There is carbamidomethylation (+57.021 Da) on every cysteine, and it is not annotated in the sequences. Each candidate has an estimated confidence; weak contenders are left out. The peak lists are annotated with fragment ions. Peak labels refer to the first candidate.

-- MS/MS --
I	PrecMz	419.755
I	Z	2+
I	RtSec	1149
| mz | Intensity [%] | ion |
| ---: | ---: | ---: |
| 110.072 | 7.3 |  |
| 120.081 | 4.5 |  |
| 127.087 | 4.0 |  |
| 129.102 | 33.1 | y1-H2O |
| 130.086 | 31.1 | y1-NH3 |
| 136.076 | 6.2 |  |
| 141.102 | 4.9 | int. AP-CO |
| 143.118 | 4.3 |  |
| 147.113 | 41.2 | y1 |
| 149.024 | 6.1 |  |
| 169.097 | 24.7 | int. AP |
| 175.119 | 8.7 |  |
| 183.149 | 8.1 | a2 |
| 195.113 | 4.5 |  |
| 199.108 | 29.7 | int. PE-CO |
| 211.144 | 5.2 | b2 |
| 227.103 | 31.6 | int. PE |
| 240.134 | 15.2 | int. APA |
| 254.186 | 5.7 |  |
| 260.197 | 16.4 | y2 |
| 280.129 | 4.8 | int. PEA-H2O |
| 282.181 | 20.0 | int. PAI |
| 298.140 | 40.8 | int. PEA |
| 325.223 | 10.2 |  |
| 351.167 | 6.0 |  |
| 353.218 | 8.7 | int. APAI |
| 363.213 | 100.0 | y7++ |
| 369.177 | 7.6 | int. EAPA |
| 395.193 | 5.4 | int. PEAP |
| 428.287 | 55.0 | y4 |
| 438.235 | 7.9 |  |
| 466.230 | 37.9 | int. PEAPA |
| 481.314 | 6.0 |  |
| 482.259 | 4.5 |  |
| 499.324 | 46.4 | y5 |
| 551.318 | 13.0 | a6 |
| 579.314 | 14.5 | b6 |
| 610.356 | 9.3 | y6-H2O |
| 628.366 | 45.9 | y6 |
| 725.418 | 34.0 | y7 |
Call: LPEAPAIK
Assignment confidence: 99%
Could also be: nothing close
Formula: C39H67N9O11
Intensity explained: 89%
Bond coverage: 6 of 7
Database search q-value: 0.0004
Residues whose order the peaks leave open: P5-A6

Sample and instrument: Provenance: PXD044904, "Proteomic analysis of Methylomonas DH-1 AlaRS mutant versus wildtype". Organism of origin: Methylomonas sp. Sample conditions: strain: DH-1; material: cells; medium: nitrate mineral salts medium with 20% methane. Proteins were cut into peptides with trypsin. Acquisition details: instrument Q Exactive Plus, fragmentation HCD.